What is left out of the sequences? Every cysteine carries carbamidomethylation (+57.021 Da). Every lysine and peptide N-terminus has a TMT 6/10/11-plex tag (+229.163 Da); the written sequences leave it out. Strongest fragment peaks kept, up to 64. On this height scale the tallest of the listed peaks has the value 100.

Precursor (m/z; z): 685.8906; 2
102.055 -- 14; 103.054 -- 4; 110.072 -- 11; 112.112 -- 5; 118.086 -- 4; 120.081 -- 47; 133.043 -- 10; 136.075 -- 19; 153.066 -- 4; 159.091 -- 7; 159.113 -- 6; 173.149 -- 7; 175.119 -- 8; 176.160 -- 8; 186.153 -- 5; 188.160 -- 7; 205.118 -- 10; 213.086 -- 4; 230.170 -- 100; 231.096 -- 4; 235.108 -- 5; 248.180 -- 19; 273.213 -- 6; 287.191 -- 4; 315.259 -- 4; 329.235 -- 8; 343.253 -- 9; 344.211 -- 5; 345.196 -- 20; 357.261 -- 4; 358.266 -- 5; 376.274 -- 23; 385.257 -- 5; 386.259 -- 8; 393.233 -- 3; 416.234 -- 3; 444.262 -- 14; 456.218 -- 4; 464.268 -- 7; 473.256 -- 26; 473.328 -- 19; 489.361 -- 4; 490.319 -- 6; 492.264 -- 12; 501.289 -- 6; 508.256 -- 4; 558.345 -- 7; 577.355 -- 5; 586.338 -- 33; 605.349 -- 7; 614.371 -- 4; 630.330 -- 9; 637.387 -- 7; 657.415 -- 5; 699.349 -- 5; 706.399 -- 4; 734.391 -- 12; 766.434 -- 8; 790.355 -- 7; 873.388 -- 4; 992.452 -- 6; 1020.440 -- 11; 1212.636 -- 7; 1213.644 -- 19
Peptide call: DFIEFNK
Certainty: 0.98
Modifications: only the fixed ones | Calculated monoisotopic mass: 1369.7647 Da | Precursor mass error: +1.4 ppm | Share of listed intensity explained: 41% | Cleavages seen: 6 of 6 | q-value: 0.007 | Source protein: Zinc-alpha-2-glycoprotein (AZGP1, A0A3Q2I8Y6) | Species: Equus caballus | Neutral mass: 1369.767 Da | Order not fixed by the main ion series: none
Fragment ions: 376.274 y1, 490.319 y2, 637.387 y3, 766.434 y4, 345.196 b1, 492.264 b2, 605.349 b3, 734.391 b4, 358.266 y1-H2O, 464.268 a2, 577.355 a3, 706.399 a4, 102.055 imm E, 120.081 imm F, 230.170 intact tag

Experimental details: Taxon: Equus caballus. Protease used: trypsin. Note that the instrument was Q Exactive Plus.